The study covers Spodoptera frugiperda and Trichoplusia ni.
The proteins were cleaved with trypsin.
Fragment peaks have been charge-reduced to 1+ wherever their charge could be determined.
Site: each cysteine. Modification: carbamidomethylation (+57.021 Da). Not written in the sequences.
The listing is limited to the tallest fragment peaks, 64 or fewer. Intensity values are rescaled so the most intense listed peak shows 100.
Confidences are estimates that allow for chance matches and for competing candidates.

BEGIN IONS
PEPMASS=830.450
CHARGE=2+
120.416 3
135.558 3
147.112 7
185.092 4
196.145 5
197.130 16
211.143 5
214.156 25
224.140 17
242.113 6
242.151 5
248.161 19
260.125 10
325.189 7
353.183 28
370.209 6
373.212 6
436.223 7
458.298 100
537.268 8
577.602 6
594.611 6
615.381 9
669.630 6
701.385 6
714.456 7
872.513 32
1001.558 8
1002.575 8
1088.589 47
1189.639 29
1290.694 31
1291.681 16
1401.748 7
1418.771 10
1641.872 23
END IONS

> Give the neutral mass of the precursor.
The neutral mass is 1658.885 Da, from (m/z − 1.00728) × 2.

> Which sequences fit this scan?
QLQTTSEGTVQQLVK
Confidence: 99%
Other possibilities: none

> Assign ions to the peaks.
y10 at 1088.59; y8 at 872.51; y12 at 1290.69; y11 at 1189.64; b3-NH3 at 353.18; a2 at 214.16; b2-H2O at 224.14; y13 at 1418.77; y5 at 615.38; y9 at 1001.56; y6 at 714.46; y1 at 147.11; y13-NH3 at 1401.75; b3 at 370.21; b2 at 242.15

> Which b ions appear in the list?
b2 and b3.

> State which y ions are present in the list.
y1, y5, y6, y8, y9, y10, y11, y12 and y13.

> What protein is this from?
Glycerol-3-phosphate acyltransferase 1, mitochondrial-like isoform X1 (LOC113494729, A0A7E5VKW4, Trichoplusia ni), residues 758 to 772 (not unique: other genes encoding it, 1).

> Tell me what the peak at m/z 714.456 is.
The signal at m/z 714.456 is annotated y6: the last 6 residues (VQQLVK), charge 1+.